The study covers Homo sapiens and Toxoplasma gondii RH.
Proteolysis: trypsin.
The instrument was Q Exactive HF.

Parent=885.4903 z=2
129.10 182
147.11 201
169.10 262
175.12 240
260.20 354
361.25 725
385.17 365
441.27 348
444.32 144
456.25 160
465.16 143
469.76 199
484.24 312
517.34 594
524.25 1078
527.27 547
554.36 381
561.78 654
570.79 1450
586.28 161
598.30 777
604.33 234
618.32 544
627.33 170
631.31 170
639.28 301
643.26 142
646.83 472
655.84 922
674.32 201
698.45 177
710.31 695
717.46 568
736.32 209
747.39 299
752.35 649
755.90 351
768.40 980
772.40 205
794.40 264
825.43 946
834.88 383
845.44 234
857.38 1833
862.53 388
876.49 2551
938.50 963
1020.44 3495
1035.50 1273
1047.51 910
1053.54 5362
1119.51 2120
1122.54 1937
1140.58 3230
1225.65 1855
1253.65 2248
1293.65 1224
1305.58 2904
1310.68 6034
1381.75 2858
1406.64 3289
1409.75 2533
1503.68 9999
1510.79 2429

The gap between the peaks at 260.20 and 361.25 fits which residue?
The residue mass of threonine (T) is 101.05, which matches the gap of 101.05.

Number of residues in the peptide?
Length: 17 residues.

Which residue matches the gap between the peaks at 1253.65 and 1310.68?
With a residue mass of 57.02, glycine (G) matches the gap of 57.03.

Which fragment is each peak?
- 147.11: y1
- 260.20: y2
- 361.25: y3
- 517.34: y5
- 717.46: y7
- 598.30: b5
- 768.40: b7
- 825.43: b8
- 938.50: b9
- 469.76: b9++
- 1053.54: b10
- 527.27: b10++
- 1140.58: b11
- 570.79: b11++
- 1253.65: b12
- 627.33: b12++
- 1310.68: b13
- 655.84: b13++
- 1409.75: b14
- 1510.79: b15
- 755.90: b15++
- 129.10: y1-H2O
- 561.78: b11-H2O++
- 618.32: b12-H2O++
- 1293.65: b13-NH3
- 646.83: b13-H2O++
- 747.39: b15-NH3++
- 1225.65: a12
- 1381.75: a14
- 876.49: precursor-H2O++

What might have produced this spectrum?
- RPNTEGLGLDSLGVTLK | secure, 99%
Probable co-eluting peptide: APVPTGEVYFADSFDR, charge 2, m/z 885.92; its peaks: b2 169.10, y1 175.12, y4 524.25, y6 710.31, y7 857.38, y8 1020.44, y9 1119.51, y11 1305.58, y12 1406.64, y13 1503.68